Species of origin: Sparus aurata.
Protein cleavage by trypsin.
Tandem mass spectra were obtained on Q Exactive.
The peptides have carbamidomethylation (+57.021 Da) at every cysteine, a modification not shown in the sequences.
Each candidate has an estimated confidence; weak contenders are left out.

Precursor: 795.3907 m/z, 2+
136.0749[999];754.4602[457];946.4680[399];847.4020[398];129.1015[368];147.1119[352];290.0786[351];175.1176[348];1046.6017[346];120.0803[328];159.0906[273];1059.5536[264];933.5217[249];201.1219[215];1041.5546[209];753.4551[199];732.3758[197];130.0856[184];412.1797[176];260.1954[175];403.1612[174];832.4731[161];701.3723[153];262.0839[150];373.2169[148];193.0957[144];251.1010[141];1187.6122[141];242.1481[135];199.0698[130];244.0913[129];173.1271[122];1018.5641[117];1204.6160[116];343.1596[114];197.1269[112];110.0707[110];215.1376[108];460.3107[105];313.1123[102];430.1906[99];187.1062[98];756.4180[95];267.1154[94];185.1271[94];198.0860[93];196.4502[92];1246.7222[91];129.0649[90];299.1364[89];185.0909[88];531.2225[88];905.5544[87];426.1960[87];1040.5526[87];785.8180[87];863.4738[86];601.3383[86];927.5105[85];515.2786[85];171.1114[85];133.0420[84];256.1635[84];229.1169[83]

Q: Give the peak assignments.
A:
175.1176  y1+
601.3383  y5+
732.3758  y6+
847.4020  y7+
946.4680  y8+
1059.5536  y9+
1187.6122  y10+
290.0786  b2+
403.1612  b3+
531.2225  b4+
133.0420  a1+
262.0839  a2+

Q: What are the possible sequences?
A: CELQLVDMAQQVR
Estimated probability: 0.99
Probable second peptide in the scan: VDQSILTGESVSIIK (2+, m/z 794.95): y1+ 147.1119, y2+ 260.1954, b3+ 343.1596, b4+ 430.1906, y4+ 460.3107, y8+ 832.4731, y9+ 933.5217, y10+ 1046.6017, y12+ 1246.7222